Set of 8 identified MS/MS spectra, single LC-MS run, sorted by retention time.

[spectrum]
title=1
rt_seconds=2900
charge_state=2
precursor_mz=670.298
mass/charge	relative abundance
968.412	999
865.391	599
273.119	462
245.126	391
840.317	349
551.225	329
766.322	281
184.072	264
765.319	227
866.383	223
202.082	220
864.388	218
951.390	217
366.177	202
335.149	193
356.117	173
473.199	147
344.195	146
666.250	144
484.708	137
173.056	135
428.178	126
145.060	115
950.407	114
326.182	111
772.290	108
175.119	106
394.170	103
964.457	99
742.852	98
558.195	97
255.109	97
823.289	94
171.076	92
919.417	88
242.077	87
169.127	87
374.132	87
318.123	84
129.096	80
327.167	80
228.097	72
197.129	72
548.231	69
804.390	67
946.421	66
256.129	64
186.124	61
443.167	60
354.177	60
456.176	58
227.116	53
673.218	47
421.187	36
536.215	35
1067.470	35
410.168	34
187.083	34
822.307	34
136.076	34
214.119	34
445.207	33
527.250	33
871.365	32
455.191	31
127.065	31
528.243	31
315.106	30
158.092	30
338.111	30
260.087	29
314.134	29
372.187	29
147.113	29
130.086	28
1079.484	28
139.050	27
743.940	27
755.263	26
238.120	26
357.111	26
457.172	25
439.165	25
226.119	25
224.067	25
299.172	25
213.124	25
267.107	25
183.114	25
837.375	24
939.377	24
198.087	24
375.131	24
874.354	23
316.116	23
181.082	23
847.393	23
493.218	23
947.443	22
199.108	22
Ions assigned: {"y1 +R": 175.12, "y2 +C[+57.0215]": 335.15, "y4 +SE": 551.23, "y5 +D": 666.25, "y6 +V": 765.32, "y7 +V": 864.39, "b2 +DG": 173.06, "b3 +S": 260.09, "b4 +N": 374.13, "b5 +V": 473.20, "y1-NH3": 158.09, "y2-NH3": 318.12, "y8-NH3": 946.42, "b3-H2O": 242.08, "b4-H2O": 356.12, "b5-H2O": 455.19, "b5-NH3": 456.18, "a2": 145.06, "a5": 445.21, "y6 M+1": 766.32, "y7 M+1": 865.39}
Proposed peptide: DGSNVVVDSEC[+57.0215]R at M+3 - 99%
Share of listed intensity explained: 32%

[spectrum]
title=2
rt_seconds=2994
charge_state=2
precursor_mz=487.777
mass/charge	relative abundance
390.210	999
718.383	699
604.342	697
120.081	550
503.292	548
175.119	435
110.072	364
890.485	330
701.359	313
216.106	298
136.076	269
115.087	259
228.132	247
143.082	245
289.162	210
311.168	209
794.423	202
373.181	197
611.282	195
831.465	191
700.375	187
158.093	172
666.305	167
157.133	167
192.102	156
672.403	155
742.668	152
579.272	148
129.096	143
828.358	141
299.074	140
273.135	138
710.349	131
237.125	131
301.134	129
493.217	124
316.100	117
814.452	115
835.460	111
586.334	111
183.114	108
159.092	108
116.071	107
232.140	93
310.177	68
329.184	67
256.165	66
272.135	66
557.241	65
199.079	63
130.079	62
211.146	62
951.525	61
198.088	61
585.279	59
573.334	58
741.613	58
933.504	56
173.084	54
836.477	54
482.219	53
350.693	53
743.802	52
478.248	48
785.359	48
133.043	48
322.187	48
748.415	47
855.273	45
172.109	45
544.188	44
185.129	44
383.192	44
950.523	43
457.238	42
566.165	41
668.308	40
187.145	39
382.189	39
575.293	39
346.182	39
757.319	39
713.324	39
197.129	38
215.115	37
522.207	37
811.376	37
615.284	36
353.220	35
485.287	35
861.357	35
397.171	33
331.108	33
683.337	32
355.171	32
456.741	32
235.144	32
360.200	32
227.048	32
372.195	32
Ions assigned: {"y1 +R": 175.12, "y2 +G": 232.14, "y3 +G": 289.16, "y4 +T": 390.21, "y5 +L": 503.29, "y6 +T": 604.34, "y7 +N": 718.38, "y8 +L": 831.47, "b2 +AA": 143.08, "b3 +L": 256.17, "y1-NH3": 158.09, "y2-NH3": 215.12, "y3-NH3": 272.14, "y4-H2O": 372.20, "y4-NH3": 373.18, "y5-H2O": 485.29, "y6-H2O": 586.33, "y7-H2O": 700.38, "y7-NH3": 701.36, "y7-H2O²⁺": 350.69, "a2": 115.09, "internal AL-CO": 157.13, "internal AL": 185.13, "internal LNT": 329.18}
Proposed peptide: AALNTLTGGR at M+1 - 99%
Share of listed intensity explained: 45%

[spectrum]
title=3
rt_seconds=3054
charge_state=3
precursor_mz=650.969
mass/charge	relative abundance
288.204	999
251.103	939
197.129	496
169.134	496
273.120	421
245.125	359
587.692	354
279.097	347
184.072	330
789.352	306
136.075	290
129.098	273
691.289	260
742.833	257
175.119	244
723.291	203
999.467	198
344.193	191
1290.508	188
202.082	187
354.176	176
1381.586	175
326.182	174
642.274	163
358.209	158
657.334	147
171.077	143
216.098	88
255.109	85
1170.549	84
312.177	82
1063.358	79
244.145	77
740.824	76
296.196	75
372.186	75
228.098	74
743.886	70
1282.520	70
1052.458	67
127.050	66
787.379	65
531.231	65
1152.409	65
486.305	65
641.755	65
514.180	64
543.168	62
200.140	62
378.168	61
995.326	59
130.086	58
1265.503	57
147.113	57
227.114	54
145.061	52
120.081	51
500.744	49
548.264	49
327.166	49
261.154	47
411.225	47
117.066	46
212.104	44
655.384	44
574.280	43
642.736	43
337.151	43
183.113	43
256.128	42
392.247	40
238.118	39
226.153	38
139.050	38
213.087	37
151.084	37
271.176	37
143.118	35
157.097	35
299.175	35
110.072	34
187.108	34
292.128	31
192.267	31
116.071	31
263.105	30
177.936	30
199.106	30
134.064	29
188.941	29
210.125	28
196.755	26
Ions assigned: {"y1 +K": 147.11, "y2 +N": 261.15, "y3 +P": 358.21, "y4 +K": 486.31, "y7 +GED": 787.38, "y9 +PD": 999.47, "y11 +GN": 1170.55, "b2 +DY": 279.10, "b3 +V": 378.17, "y1-NH3": 130.09, "y10-H2O²⁺": 548.26, "a2": 251.10, "internal SQVG": 372.19, "internal PDGED": 514.18, "internal PDGEDK": 642.27, "imm Y": 136.08}
Proposed peptide: DYVSSQVGNPDGEDKPNK at M+2 - 90%
Share of listed intensity explained: 23% | Protein: Fructose-bisphosphate aldolase (CKM354_000050000, A0A9P3FB17)

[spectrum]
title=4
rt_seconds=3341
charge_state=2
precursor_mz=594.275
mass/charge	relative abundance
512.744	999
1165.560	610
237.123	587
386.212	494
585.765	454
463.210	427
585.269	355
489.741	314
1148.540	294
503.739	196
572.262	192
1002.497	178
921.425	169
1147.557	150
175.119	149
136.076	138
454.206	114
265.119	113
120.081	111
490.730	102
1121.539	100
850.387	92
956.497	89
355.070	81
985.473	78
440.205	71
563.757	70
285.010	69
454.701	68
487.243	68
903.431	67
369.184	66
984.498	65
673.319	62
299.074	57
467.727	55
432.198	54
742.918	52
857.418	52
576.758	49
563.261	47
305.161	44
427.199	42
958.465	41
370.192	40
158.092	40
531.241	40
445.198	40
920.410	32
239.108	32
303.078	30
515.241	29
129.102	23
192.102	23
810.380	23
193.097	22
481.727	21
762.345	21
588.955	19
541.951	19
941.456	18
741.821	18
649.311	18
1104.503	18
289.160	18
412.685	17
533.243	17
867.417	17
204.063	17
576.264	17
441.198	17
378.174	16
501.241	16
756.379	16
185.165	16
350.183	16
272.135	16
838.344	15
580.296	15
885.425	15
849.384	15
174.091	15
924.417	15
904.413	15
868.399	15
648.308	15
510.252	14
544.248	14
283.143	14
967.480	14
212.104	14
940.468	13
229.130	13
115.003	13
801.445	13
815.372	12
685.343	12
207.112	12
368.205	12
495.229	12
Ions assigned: {"y1 +R": 175.12, "y2 +N": 289.16, "y3 +P": 386.21, "y4 +D": 501.24, "y5 +F": 648.31, "y6 +N": 762.35, "y7 +S": 849.38, "y8 +A": 920.41, "b2 +TY": 265.12, "y1-NH3": 158.09, "y2-NH3": 272.14, "y3-H2O": 368.21, "y3-NH3": 369.18, "y9-H2O²⁺": 533.24, "a2": 237.12, "imm F": 120.08, "imm Y": 136.08, "y5 M+1": 649.31, "y7 M+1": 850.39}
Proposed peptide: TYASNFDPNR at M+3 - 95%
Share of listed intensity explained: 23% | Protein: Carboxypeptidase M14B (CKM354_001100100, A0A9P3FL35)

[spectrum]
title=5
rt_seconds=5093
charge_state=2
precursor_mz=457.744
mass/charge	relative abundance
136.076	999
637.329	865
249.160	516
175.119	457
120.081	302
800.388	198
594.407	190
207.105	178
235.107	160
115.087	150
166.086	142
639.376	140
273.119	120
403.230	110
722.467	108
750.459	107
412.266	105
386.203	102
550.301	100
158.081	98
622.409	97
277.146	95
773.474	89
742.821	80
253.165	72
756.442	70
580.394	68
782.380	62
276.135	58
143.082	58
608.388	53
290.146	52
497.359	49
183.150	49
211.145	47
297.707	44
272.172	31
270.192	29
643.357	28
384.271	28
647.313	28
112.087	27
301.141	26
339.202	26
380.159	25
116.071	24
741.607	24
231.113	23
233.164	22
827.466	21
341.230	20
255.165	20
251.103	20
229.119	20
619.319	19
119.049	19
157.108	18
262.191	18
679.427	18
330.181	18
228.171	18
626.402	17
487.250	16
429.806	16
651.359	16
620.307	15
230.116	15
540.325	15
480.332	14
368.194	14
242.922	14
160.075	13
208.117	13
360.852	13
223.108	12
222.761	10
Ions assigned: {"y1 +R": 175.12, "y2 +D": 290.15, "y3 +L": 403.23, "y4 +F": 550.30, "y5 +S": 637.33, "y6 +Y": 800.39, "y1-H2O": 157.11, "y2-NH3": 273.12, "y3-NH3": 386.20, "y5-H2O": 619.32, "y5-NH3": 620.31, "y6-H2O": 782.38, "a2": 249.16, "internal YS-CO": 223.11, "internal LD": 229.12, "internal SF": 235.11, "internal YS": 251.10, "imm R-NH3": 112.09, "imm F": 120.08, "imm Y": 136.08}
Proposed peptide: LYSFLDR at M+1 - 99%
Share of listed intensity explained: 60% | Protein: Large ribosomal subunit protein uL15/eL18 domain-containing protein (CKM354_001200800, A0A9P3CXX1)

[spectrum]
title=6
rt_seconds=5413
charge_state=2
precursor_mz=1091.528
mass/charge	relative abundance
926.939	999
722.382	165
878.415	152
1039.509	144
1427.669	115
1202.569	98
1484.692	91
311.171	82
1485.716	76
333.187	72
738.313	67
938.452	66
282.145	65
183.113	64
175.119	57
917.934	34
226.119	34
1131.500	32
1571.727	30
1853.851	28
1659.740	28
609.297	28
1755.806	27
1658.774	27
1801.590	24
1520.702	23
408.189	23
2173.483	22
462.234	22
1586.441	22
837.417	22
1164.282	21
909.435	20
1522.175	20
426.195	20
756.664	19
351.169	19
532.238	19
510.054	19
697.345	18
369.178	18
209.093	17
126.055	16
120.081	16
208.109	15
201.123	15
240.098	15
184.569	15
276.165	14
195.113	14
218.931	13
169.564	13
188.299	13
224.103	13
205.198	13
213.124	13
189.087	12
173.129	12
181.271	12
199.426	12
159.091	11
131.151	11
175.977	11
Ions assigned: {"y1 +R": 175.12, "y2 +T": 276.17, "y3 +G": 333.19, "y4 +E": 462.23, "y5 +F": 609.30, "y6 +L": 722.38, "y7 +D": 837.42, "y8 +T": 938.45, "y9 +T": 1039.51, "y10 +Y": 1202.57, "y12 +PQ": 1427.67, "y13 +G": 1484.69, "y14 +S": 1571.73, "y15 +S": 1658.77, "y16 +P": 1755.81, "y16²⁺": 878.42, "y17²⁺ +P": 926.94, "b2 +VT": 201.12, "b7": 697.35, "y17-H2O²⁺": 917.93, "b2-H2O": 183.11, "b3-H2O": 311.17, "a2": 173.13, "internal PP": 195.11, "internal QP": 226.12, "internal PPS": 282.15, "internal PPSS": 369.18, "internal PPSSG": 426.20, "imm F": 120.08}
Proposed peptide: VTQPPSSGPQYTTDLFEGTR at M+1 - 99%
Share of listed intensity explained: 78% | Protein: Catalase core domain-containing protein (CKM354_000670700, A0A9P3CIP9)

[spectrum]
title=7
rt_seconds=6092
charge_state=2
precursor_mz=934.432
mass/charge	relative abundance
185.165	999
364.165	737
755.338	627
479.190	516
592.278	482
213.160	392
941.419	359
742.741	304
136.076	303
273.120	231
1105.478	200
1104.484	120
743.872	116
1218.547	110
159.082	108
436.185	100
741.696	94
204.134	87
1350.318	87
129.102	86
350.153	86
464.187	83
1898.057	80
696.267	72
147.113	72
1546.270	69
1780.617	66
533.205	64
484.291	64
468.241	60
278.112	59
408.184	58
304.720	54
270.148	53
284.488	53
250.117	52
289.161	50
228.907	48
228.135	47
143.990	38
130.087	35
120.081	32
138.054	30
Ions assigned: {"y1 +K": 147.11, "y2 +G": 204.13, "y3 +C[+57.0215]": 364.17, "y4 +D": 479.19, "y5 +L": 592.28, "y6 +Y": 755.34, "y7 +W": 941.42, "y8 +Y": 1104.48, "b2 +VI": 213.16, "y1-H2O": 129.10, "y1-NH3": 130.09, "b5-NH3": 468.24, "a2": 185.17, "internal NY-CO": 250.12, "internal TGN": 273.12, "internal NY": 278.11, "internal YW": 350.15, "internal TGNY": 436.19, "imm Y": 136.08, "y8 M+1": 1105.48}
Proposed peptide: VITGNYNYWYLDC[+57.0215]GK at M+2 - 98%
Share of listed intensity explained: 76%

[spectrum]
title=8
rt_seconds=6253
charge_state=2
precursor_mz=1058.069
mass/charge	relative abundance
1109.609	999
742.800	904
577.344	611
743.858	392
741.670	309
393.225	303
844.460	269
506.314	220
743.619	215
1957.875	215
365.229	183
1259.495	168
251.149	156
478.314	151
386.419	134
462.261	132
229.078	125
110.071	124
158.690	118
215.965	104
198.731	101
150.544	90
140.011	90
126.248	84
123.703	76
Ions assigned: {"y4": 462.26, "y7 +PVW": 844.46, "y10 +PPA": 1109.61, "b4": 393.23, "b5 +L": 506.31, "b6 +A": 577.34, "a4": 365.23, "a5": 478.31, "imm H": 110.07}
Proposed peptide: LAAHLALAEDPPAPVWSLDK at M+1 - 90%
Share of listed intensity explained: 48%

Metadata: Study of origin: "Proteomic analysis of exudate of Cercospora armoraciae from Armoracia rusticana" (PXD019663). In terms of species, the sample is from Cercospora armoraciae. Sample conditions: material: hyphal exudate droplets; medium: potato dextrose agar; time: 20 days growth. The sample was digested using trypsin. These spectra were measured on Orbitrap Fusion Lumos.